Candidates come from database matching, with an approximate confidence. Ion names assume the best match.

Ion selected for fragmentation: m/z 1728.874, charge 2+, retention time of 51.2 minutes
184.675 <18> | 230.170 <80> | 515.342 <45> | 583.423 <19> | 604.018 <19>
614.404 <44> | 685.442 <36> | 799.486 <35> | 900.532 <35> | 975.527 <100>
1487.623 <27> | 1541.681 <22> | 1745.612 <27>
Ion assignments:
y6 975.527
b3 515.342
b4 614.404
b5 685.442
b6 799.486
b7 900.532
tag ion 230.170
Suggested sequence: [+229.1629]-VSVVANTPSGPVEAFDFDEYQPEMLEK[+229.1629]
Conf.: possible

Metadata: The biological material was derived from Homo sapiens. Conditions of this sample: run type: fraction series; material: synovial tissue; mixed groups: rheumatoid arthritis pools and osteoarthritis pools; extract: high pH reversed-phase peptide fraction. Proteolysis was carried out with trypsin. Instrument: Q Exactive, HCD.